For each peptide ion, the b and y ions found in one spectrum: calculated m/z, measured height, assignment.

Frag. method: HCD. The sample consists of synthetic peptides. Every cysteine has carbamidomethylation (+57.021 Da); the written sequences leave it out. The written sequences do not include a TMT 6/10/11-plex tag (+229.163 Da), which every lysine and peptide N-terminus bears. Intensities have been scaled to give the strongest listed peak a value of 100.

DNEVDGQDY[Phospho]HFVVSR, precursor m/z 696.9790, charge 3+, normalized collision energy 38
MZ:175.1190 | intensity:51 | id:y1
MZ:262.1510 | intensity:26 | id:y2
MZ:345.1971 | intensity:21 | id:b1
MZ:361.2194 | intensity:41 | id:y3
MZ:372.7112 | intensity:34 | id:y6^2
MZ:459.2401 | intensity:24 | id:b2
MZ:460.2878 | intensity:55 | id:y4
MZ:494.2260 | intensity:24 | id:y7^2
MZ:551.7395 | intensity:12 | id:y8^2
MZ:588.2827 | intensity:92 | id:b3
MZ:607.3562 | intensity:100 | id:y5
MZ:644.2795 | intensity:15 | id:y10^2
MZ:687.3511 | intensity:37 | id:b4
MZ:701.7930 | intensity:7 | id:y11^2
MZ:741.7904 | intensity:18 | id:b10^2
MZ:744.4152 | intensity:41 | id:y6
MZ:802.3781 | intensity:72 | id:b5
MZ:815.3246 | intensity:10 | id:b11^2
MZ:859.3995 | intensity:17 | id:b6
MZ:987.4581 | intensity:24 | id:b7
MZ:1102.4850 | intensity:41 | id:b8
MZ:1287.5518 | intensity:6 | id:y10
MZ:1345.5146 | intensity:11 | id:b9
MZ:1402.5787 | intensity:7 | id:y11

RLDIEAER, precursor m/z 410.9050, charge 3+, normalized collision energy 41
MZ:175.1190 | intensity:65 | id:y1
MZ:193.6393 | intensity:27 | id:b1^2
MZ:250.1813 | intensity:3 | id:b2^2
MZ:304.1616 | intensity:8 | id:y2
MZ:307.6948 | intensity:100 | id:b3^2
MZ:364.2368 | intensity:6 | id:b4^2
MZ:375.1987 | intensity:36 | id:y3
MZ:386.2713 | intensity:6 | id:b1
MZ:428.7581 | intensity:29 | id:b5^2
MZ:464.2767 | intensity:5 | id:b6^2
MZ:499.3554 | intensity:3 | id:b2
MZ:504.2412 | intensity:27 | id:y4
MZ:528.7980 | intensity:2 | id:b7^2
MZ:614.3823 | intensity:7 | id:b3
MZ:617.3253 | intensity:20 | id:y5
MZ:732.3522 | intensity:6 | id:y6
MZ:845.4363 | intensity:4 | id:y7
MZ:856.5090 | intensity:3 | id:b5

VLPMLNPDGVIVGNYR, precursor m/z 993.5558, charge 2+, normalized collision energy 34
MZ:175.1190 | intensity:11 | id:y1
MZ:329.2386 | intensity:95 | id:b1
MZ:338.1823 | intensity:3 | id:y2
MZ:442.3227 | intensity:100 | id:b2
MZ:509.2467 | intensity:8 | id:y4
MZ:539.3754 | intensity:3 | id:b3
MZ:608.3151 | intensity:5 | id:y5
MZ:670.4160 | intensity:14 | id:b4
MZ:721.3992 | intensity:5 | id:y6
MZ:772.8981 | intensity:4 | id:y14^2
MZ:783.5000 | intensity:14 | id:b5
MZ:820.4676 | intensity:2 | id:y7
MZ:829.4402 | intensity:5 | id:y15^2
MZ:877.4890 | intensity:70 | id:y8
MZ:897.5429 | intensity:23 | id:b6
MZ:1089.5687 | intensity:29 | id:y10
MZ:1109.6227 | intensity:17 | id:b8
MZ:1166.6440 | intensity:3 | id:b9
MZ:1203.6117 | intensity:16 | id:y11
MZ:1265.7125 | intensity:4 | id:b10
MZ:1316.6957 | intensity:8 | id:y12
MZ:1378.7966 | intensity:2 | id:b11
MZ:1447.7362 | intensity:4 | id:y13
MZ:1477.8650 | intensity:2 | id:b12
MZ:1544.7889 | intensity:55 | id:y14
MZ:1657.8730 | intensity:12 | id:y15

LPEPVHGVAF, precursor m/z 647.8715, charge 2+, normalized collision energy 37
MZ:166.0863 | intensity:4 | id:y1
MZ:237.1234 | intensity:7 | id:y2
MZ:343.2543 | intensity:46 | id:b1
MZ:440.3070 | intensity:3 | id:b2
MZ:451.7685 | intensity:60 | id:b6^2
MZ:480.2792 | intensity:100 | id:b7^2
MZ:529.8134 | intensity:10 | id:b8^2
MZ:530.2722 | intensity:7 | id:y5
MZ:565.3320 | intensity:4 | id:b9^2
MZ:569.3496 | intensity:60 | id:b3
MZ:666.4024 | intensity:12 | id:b4
MZ:726.3933 | intensity:2 | id:y7
MZ:765.4708 | intensity:97 | id:b5
MZ:902.5297 | intensity:3 | id:b6
MZ:952.4887 | intensity:2 | id:y9

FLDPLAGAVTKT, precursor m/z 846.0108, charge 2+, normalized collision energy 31
MZ:377.2386 | intensity:12 | id:b1
MZ:477.3234 | intensity:5 | id:y2
MZ:490.3227 | intensity:11 | id:b2
MZ:578.3711 | intensity:10 | id:y3
MZ:605.3496 | intensity:100 | id:b3
MZ:677.4395 | intensity:6 | id:y4
MZ:702.4024 | intensity:2 | id:b4
MZ:748.4766 | intensity:3 | id:y5
MZ:786.4817 | intensity:16 | id:b11^2
MZ:805.4981 | intensity:14 | id:y6
MZ:815.4865 | intensity:11 | id:b5
MZ:876.5352 | intensity:9 | id:y7
MZ:886.5236 | intensity:8 | id:b6
MZ:943.5450 | intensity:2 | id:b7
MZ:989.6193 | intensity:3 | id:y8
MZ:1014.5822 | intensity:5 | id:b8
MZ:1086.6720 | intensity:85 | id:y9
MZ:1113.6505 | intensity:5 | id:b9
MZ:1201.6990 | intensity:11 | id:y10
MZ:1214.6982 | intensity:2 | id:b10
MZ:1314.7831 | intensity:7 | id:y11

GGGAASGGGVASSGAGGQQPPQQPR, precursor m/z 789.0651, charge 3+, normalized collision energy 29
MZ:175.1190 | intensity:3 | id:y1
MZ:272.1717 | intensity:29 | id:y2
MZ:313.1745 | intensity:4 | id:y5^2
MZ:361.7008 | intensity:44 | id:y6^2
MZ:400.2303 | intensity:10 | id:y3
MZ:472.2717 | intensity:4 | id:b4
MZ:528.2889 | intensity:1 | id:y4
MZ:543.3088 | intensity:10 | id:b5
MZ:546.7809 | intensity:1 | id:y10^2
MZ:625.3416 | intensity:13 | id:y5
MZ:630.3409 | intensity:6 | id:b6
MZ:687.3623 | intensity:4 | id:b7
MZ:722.3944 | intensity:100 | id:y6
MZ:744.3838 | intensity:5 | id:b8
MZ:801.4053 | intensity:35 | id:b9
MZ:850.4530 | intensity:14 | id:y7
MZ:900.4736 | intensity:28 | id:b10
MZ:971.5108 | intensity:25 | id:b11
MZ:978.5115 | intensity:5 | id:y8
MZ:1035.5330 | intensity:10 | id:y9
MZ:1058.5428 | intensity:12 | id:b12
MZ:1092.5544 | intensity:23 | id:y10
MZ:1145.5748 | intensity:8 | id:b13
MZ:1163.5916 | intensity:6 | id:y11
MZ:1202.5963 | intensity:6 | id:b14
MZ:1220.6130 | intensity:11 | id:y12
MZ:1273.6334 | intensity:10 | id:b15
MZ:1307.6451 | intensity:7 | id:y13
MZ:1330.6549 | intensity:5 | id:b16
MZ:1387.6764 | intensity:4 | id:b17
MZ:1394.6771 | intensity:8 | id:y14
MZ:1465.7142 | intensity:5 | id:y15
MZ:1515.7349 | intensity:5 | id:b18
MZ:1643.7935 | intensity:17 | id:b19

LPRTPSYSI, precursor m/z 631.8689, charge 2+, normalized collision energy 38
MZ:132.1019 | intensity:25 | id:y1
MZ:219.1339 | intensity:54 | id:y2
MZ:343.2543 | intensity:100 | id:b1
MZ:349.2315 | intensity:14 | id:b4^2
MZ:382.1973 | intensity:5 | id:y3
MZ:397.7579 | intensity:2 | id:b5^2
MZ:440.3070 | intensity:3 | id:b2
MZ:441.2740 | intensity:17 | id:b6^2
MZ:522.8056 | intensity:19 | id:b7^2
MZ:566.3217 | intensity:67 | id:b8^2
MZ:596.4081 | intensity:5 | id:b3
MZ:667.3297 | intensity:6 | id:y6
MZ:697.4558 | intensity:2 | id:b4
MZ:823.4308 | intensity:1 | id:y7
MZ:881.5406 | intensity:3 | id:b6
MZ:920.4836 | intensity:55 | id:y8
MZ:1044.6040 | intensity:4 | id:b7
MZ:1131.6360 | intensity:5 | id:b8